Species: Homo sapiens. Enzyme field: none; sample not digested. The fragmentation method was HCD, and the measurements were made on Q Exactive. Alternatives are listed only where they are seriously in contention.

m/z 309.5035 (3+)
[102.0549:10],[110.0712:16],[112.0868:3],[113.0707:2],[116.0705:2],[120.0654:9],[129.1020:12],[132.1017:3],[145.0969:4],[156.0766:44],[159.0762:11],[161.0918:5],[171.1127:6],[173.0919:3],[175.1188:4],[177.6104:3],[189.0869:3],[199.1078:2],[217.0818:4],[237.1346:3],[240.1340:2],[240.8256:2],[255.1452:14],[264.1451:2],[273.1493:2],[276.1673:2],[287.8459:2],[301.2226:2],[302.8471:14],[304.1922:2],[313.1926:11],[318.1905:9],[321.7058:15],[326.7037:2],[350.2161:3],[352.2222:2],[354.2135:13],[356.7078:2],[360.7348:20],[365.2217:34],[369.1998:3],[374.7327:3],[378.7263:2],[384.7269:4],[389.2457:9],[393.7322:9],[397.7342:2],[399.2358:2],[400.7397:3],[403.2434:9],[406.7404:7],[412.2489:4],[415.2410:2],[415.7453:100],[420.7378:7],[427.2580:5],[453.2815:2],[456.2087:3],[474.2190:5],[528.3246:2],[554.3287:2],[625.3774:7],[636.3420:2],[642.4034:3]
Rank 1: DEKTVVVH
Assignment confidence: 99%
Formula: C40H67N11O14
Calculated monoisotopic mass: 925.4869 Da
Precursor mass error: +1.9 ppm
Explained intensity: 24%
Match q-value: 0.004
Observed mass: 925.489 Da
Order taken from the database: D1-K3
Fragment matches:
156.08: y1
110.07: immonium H
255.15: y2
354.21: y3
102.05: immonium E
474.22: b4
217.08: a2
456.21: b4-18
177.61: y3^2
237.13: y2-18
453.28: y4
554.33: y5